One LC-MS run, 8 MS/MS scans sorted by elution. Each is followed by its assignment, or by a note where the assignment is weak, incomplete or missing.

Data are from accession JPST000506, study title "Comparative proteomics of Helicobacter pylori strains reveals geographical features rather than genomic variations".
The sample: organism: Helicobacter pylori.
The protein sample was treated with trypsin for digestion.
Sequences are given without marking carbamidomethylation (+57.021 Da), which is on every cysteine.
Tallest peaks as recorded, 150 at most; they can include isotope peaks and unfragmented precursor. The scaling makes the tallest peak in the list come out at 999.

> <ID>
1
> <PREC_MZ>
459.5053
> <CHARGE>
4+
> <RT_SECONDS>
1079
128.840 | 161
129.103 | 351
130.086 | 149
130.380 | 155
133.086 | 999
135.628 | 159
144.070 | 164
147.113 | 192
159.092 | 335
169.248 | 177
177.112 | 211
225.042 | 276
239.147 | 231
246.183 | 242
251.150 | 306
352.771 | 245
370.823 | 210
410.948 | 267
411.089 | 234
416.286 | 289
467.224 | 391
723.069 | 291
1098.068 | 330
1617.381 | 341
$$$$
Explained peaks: 467.224 b(4), 129.103 y(1)-H2O, 159.092 imm(W), 251.150 b(2), 416.286 y(4), 246.183 y(2), 147.113 y(1), 130.086 y(1)-NH3
Possible identities:
1. LHDTVGWNHFLVGIVK, probability 0.90
Formula: C87H131N23O21
Theoretical neutral mass: 1833.9890 Da
Mass error: +1.7 ppm
Intensity explained: 34%
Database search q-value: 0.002

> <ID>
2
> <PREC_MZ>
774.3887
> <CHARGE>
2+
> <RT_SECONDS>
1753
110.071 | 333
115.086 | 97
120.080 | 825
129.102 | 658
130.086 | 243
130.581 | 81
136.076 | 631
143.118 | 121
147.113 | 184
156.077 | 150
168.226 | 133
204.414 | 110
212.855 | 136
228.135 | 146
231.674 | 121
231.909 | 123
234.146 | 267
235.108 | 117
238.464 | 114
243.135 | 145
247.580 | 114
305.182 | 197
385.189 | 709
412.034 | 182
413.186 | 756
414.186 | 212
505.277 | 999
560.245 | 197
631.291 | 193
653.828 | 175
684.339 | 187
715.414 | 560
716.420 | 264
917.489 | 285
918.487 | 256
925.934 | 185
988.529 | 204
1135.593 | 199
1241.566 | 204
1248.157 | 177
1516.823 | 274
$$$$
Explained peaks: no assignments
Possible identities: unknown

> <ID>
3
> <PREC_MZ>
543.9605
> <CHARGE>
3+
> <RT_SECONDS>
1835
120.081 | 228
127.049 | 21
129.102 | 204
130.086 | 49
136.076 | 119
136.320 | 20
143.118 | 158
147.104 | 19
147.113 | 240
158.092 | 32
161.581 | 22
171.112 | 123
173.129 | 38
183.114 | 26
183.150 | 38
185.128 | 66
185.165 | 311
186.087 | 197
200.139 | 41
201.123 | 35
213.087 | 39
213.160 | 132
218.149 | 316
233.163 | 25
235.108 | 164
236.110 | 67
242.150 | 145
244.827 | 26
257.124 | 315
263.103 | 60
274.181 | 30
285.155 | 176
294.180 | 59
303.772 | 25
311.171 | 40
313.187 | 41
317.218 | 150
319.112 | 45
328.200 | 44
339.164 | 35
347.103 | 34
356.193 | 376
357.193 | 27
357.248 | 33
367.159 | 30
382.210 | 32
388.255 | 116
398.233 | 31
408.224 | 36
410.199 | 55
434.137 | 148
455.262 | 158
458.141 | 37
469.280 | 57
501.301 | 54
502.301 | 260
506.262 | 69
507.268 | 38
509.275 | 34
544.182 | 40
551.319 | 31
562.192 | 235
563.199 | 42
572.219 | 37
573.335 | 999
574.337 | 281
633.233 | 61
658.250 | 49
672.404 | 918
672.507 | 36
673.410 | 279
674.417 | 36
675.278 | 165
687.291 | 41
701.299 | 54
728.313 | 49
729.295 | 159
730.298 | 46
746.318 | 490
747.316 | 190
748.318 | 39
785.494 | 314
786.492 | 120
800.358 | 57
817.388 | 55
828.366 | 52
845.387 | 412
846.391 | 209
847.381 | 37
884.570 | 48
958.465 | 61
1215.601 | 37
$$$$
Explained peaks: no assignments
Possible identities: no confident match

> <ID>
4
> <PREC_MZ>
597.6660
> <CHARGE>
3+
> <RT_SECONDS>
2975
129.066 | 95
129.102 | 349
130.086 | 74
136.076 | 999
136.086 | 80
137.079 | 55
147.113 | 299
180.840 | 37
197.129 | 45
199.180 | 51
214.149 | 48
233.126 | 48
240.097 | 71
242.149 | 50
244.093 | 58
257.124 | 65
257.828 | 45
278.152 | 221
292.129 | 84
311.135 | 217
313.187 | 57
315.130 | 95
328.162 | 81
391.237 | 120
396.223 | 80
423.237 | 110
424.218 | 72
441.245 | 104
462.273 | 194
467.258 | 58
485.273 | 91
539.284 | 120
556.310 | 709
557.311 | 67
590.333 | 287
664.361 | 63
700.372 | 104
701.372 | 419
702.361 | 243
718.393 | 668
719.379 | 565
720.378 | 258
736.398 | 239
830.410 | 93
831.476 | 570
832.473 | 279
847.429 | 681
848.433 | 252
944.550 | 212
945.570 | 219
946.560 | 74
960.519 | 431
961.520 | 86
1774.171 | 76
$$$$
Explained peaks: 136.076 imm(Y), 847.429 b(6), 831.476 y(7), 960.519 b(7), 129.102 y(1)-H2O, 147.113 y(1), 832.473 y(7) M+1, 848.433 b(6) M+1, 944.550 y(8), 830.410 b(6)-NH3, 961.520 b(7) M+1, 130.086 y(1)-NH3, 424.218 b(6) 2+, 137.079 imm(Y) M+1
Possible identities:
1. EREIYRIPLDM[Oxidation]VLK, probability 0.45
2. another sequence or form, probability 0.55

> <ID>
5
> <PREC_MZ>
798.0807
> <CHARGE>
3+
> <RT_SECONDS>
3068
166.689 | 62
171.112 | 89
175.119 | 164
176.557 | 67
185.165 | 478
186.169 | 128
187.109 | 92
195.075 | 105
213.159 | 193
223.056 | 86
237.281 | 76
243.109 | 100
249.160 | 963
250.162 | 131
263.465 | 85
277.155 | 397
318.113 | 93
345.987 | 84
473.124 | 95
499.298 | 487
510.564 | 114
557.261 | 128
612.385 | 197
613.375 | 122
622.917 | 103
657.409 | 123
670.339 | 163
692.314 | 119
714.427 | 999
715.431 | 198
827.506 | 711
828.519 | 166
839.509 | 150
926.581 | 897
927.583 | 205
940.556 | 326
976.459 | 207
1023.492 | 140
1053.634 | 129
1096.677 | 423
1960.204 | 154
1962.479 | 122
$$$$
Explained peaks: no assignments
Possible identities: not identified

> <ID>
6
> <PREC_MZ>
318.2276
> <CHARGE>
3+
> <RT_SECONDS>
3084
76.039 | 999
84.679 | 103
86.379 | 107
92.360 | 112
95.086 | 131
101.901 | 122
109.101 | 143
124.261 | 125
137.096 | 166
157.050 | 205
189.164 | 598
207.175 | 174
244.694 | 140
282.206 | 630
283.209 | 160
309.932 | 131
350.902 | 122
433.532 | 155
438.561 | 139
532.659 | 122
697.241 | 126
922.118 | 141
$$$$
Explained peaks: no assignments
Possible identities: unassigned

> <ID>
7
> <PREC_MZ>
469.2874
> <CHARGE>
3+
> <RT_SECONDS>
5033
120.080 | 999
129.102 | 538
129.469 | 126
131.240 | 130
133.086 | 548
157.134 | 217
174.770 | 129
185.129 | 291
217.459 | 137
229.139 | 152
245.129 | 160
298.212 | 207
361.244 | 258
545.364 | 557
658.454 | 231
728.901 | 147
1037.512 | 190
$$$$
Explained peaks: 120.080 imm(F), 545.364 y(5), 129.102 y(1)-H2O, 185.129 int IA, 361.244 y(3), 658.454 y(6), 157.134 int IA-CO, 298.212 int IAL, 245.129 int FP
Possible identities:
1. EKFPFVIALLTK, probability 0.90
Formula: C70H112N14O16
Theoretical neutral mass: 1404.8381 Da
Mass error: +1.6 ppm
Intensity explained: 69%
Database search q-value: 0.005

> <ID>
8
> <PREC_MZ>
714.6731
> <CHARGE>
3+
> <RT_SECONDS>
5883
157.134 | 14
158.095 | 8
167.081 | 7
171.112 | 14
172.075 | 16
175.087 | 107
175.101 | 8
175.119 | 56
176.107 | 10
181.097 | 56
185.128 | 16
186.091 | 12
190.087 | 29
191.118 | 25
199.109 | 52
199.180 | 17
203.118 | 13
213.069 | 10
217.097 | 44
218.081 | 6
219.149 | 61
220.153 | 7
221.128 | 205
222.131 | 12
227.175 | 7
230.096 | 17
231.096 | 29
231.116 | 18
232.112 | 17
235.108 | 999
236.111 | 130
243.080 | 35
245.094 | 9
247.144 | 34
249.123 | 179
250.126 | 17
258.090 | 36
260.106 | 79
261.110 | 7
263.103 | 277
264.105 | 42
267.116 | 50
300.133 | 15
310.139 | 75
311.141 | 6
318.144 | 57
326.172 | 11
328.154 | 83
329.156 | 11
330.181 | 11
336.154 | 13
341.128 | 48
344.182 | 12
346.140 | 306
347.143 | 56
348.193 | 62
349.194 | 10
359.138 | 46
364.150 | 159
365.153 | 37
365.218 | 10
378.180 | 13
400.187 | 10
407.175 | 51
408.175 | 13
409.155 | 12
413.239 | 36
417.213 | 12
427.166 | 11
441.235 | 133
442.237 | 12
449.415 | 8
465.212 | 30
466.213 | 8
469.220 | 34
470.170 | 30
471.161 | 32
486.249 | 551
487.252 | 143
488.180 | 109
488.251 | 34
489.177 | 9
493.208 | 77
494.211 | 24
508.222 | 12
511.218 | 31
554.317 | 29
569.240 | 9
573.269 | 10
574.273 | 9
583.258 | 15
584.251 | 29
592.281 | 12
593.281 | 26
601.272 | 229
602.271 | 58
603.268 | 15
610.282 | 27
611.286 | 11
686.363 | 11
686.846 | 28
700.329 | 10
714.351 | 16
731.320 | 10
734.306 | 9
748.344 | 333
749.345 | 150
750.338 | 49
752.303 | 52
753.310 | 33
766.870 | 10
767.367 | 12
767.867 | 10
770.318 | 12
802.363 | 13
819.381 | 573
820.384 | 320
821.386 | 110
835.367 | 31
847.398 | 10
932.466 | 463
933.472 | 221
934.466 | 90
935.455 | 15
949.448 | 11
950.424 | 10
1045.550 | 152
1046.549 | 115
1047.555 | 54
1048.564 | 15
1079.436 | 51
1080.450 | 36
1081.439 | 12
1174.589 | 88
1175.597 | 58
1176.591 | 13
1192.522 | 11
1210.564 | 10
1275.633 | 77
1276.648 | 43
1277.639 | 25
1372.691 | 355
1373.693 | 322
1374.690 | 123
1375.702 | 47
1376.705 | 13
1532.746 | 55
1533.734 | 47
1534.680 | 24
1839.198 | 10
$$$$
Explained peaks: no assignments
Possible identities: no peptide assigned